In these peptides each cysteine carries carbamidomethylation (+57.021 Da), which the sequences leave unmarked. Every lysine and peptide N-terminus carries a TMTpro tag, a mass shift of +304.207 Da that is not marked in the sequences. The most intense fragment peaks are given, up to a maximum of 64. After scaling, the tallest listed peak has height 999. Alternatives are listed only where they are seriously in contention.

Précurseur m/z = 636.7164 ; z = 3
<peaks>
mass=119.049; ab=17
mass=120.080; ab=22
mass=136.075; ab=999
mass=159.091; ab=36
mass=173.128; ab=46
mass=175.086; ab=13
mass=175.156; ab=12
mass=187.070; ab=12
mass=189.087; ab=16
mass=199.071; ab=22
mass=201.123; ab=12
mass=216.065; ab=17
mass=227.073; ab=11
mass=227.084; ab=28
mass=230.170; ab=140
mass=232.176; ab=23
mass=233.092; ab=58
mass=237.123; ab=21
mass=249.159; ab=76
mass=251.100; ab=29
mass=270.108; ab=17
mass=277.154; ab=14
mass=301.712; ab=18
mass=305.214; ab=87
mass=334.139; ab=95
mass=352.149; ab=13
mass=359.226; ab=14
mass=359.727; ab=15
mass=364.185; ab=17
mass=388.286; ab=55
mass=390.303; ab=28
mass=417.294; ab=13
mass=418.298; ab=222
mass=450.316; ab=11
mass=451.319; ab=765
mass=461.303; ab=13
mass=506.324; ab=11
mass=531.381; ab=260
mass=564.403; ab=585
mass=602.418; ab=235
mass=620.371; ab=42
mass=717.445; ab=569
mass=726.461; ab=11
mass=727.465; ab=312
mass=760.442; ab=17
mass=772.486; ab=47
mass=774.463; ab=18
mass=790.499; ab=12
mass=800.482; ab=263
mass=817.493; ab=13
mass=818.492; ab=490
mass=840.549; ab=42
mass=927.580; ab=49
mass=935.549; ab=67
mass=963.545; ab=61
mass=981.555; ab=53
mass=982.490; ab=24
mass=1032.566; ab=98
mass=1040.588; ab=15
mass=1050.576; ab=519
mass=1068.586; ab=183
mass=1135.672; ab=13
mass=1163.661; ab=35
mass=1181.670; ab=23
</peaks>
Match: LLADTYSLYLK, firm, 99%
Modifications: only the fixed ones; Formula: C78[13C]14H148N14[15N]4O24; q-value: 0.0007; Measured neutral mass: 1907.127 Da; Stretches of unproven order: none
Identified fragments: immonium Y 136.075; internal-SL-CO 173.128; internal-AD 187.070; internal-SL 201.123; internal-YS-H2O 233.092; internal-LY-CO 249.159; internal-YS 251.100; internal-LY 277.154; tag ion 305.214; internal-TYS-H2O 334.139; internal-TYS 352.149; internal-YSL 364.185; a1 390.303; b1 418.298; y1 451.319; b2 531.381; y2 564.403; b3 602.418; b4 717.445; y3 727.465; a5 790.499; b5-H2O 800.482; b5 818.492; y4 840.549; y5 927.580; b6-H2O 963.545; b6 981.555; a7 1040.588; b7-H2O 1050.576; b7 1068.586; b8-H2O 1163.661; b8 1181.670

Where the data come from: Proteolysis was carried out with trypsin. The spectra were recorded on Orbitrap Exploris 480. Fragment peaks have been charge-reduced to 1+ wherever their charge could be determined.